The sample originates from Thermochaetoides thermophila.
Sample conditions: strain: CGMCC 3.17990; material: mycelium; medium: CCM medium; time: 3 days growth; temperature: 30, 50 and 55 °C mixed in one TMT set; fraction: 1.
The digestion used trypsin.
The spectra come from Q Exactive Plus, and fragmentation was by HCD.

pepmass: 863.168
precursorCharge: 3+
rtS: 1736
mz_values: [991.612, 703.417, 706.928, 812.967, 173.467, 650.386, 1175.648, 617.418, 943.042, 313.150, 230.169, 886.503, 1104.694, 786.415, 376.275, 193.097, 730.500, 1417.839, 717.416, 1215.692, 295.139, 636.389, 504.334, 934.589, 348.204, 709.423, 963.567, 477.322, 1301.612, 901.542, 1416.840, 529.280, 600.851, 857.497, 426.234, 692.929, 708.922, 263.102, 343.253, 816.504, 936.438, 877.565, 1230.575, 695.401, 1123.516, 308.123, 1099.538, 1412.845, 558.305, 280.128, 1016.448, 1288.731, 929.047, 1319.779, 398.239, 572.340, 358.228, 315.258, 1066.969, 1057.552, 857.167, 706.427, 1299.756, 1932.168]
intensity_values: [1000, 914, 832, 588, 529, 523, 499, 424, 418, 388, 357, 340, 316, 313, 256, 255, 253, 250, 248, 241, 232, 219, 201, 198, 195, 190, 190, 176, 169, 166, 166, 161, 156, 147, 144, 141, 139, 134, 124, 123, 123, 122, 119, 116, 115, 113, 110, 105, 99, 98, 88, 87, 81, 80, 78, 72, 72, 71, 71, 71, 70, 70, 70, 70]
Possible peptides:
* [+229.1629]-QAELDK[+229.1629]GVLPDFLPETK[+229.1629]	0.99
Calculated monoisotopic mass: 2586.4877 Da
Cleavages seen: 12 of 16
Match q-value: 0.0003
Protein: Malate synthase (CTHT_0012510, G0S166)
Residues: 55-71
Species: Chaetomium thermophilum
Precursor neutral mass: 2586.482 Da
Assigned peaks: y1+ 376.275; y2+ 477.322; y4+ 703.417; y5+ 816.504; y6+ 963.567; y8+ 1175.648; y9+ 1288.731; y12++ 901.542; b1+ 358.228; b3+ 558.305; b5+ 786.415; b6++ 572.340; b7++ 600.851; b8+ 1299.756; b8++ 650.386; b9+ 1412.845; b9++ 706.928; b11++ 812.967; b12++ 886.503; b13++ 943.042; precursor-H2O+++ 857.167; precursor-NH3+++ 857.497; int. DF 263.102; whole tag 230.169